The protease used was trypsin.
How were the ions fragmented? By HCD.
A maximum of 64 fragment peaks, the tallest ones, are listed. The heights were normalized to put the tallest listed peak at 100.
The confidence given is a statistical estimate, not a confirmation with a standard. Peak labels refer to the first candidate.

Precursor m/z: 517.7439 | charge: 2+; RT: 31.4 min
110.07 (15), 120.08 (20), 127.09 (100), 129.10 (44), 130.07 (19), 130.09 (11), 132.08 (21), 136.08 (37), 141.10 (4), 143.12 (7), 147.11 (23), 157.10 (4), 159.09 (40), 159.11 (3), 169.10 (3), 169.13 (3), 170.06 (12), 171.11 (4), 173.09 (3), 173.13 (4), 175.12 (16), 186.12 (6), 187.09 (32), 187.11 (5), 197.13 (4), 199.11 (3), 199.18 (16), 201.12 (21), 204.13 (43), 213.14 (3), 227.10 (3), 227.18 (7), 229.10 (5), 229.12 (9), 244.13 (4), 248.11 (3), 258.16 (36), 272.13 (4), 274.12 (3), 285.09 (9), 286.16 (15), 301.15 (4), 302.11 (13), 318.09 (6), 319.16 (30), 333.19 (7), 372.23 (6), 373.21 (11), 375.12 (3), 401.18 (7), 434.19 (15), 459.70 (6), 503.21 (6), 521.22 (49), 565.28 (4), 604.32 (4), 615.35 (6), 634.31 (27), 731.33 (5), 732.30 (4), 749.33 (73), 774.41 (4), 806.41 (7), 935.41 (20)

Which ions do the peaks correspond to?
129.10 is y1-H2O, 130.09 is y1-NH3, 147.11 is y1, 159.09 is immonium W, 173.13 is int(IS-CO), 186.12 is y2-H2O, 187.11 is y2-NH3, 201.12 is int(IS), 204.13 is y2, 258.16 is a2, 286.16 is b2, 301.15 is y3-H2O, 302.11 is int(WD), 318.09 is int(SDD), 319.16 is y3, 375.12 is int(SDDG), 401.18 is b3, 434.19 is y4, 459.70 is y8-NH3 2+, 503.21 is y5-H2O, 521.22 is y5, 634.31 is y6, 731.33 is y7-H2O, 732.30 is y7-NH3, 749.33 is y7, 935.41 is y8

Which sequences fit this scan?
VWDISDDGK
Conf.: 99%
Alternative assignments: none close

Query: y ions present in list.
y1, y2, y3, y4, y5, y6, y7 and y8.